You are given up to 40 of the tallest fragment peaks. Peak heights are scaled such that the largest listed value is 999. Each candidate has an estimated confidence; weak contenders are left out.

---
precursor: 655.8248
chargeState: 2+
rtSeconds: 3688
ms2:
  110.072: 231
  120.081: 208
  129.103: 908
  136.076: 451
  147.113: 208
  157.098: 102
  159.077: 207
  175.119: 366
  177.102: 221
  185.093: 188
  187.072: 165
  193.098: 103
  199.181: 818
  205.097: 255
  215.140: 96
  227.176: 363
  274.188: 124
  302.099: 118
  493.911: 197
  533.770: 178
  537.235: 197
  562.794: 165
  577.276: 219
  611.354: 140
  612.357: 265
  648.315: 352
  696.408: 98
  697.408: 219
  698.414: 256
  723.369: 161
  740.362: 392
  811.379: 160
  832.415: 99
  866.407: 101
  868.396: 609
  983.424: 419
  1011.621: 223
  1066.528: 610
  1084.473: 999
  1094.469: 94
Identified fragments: 175.12 -> y1+ +R, 274.19 -> y2+ +V, 577.28 -> y4+ +C[+71.0371]E, 648.32 -> y5+ +A, 811.38 -> y6+ +Y, 868.40 -> y7+ +G, 983.42 -> y8+ +D, 1084.47 -> y9+ +T, 227.18 -> b2+ +LL, 199.18 -> a2+, 215.14 -> int LT, 136.08 -> immonium Y
Call: LLTDGYAC[+71.0371]EVR, 75%
Measured neutral mass: 1309.635 Da

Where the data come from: Sample from Homo sapiens. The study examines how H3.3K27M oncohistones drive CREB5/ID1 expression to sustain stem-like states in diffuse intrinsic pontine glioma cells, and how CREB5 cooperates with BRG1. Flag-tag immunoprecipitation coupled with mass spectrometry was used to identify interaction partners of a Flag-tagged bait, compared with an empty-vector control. Experimental condition: material: anti-Flag immunoprecipitate from whole-cell lysate; extract: Flag affinity pull-down, SDS-PAGE gel bands. Proteins were proteolysed with trypsin. Mass spectrometer: Q Exactive HF. Fragmentation method: HCD.